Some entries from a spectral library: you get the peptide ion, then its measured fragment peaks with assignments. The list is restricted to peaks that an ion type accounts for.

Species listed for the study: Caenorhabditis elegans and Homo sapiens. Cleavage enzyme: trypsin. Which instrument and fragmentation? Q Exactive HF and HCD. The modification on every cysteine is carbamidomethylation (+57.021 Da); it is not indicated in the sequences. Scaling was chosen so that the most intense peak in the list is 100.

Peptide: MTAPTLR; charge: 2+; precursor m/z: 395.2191
70.066 : 20 P immonium
74.061 : 6 T immonium
86.097 : 100 L/I immonium
104.053 : 25 M immonium
145.098 : 4 int(TA-CO)
155.081 : 4 int(TA-H2O)
158.093 : 7 y1-NH3
173.092 : 5 int(TA)
175.119 : 27 y1
205.101 : 8 a2
215.085 : 14 b2-H2O
233.095 : 4 b2
243.656 : 11 y4 2+
288.203 : 6 y2
486.304 : 17 y4
557.341 : 14 y5
658.391 : 12 y6
Posterior probability: 0.95

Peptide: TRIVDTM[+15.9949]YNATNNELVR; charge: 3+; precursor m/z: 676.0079
175.121 : 61 y1
274.187 : 23 y2
278.114 : 27 int(YN)
284.161 : 58 b5-H2O 2+
387.272 : 31 y3
408.208 : 23 b7-H2O 2+
470.309 : 33 b4
516.317 : 23 y4
585.337 : 77 b5
588.297 : 30 y10-H2O 2+
591.283 : 24 b10 2+
630.355 : 39 y5
668.378 : 49 b6-H2O
686.386 : 58 b6
744.401 : 83 y6
769.420 : 25 b7-CH4SO
833.419 : 96 b7
845.450 : 100 y7
916.485 : 80 y8
996.477 : 27 b8
1013.499 : 21 y9-NH3
1030.534 : 43 y9
1193.586 : 24 y10
Posterior probability: 0.99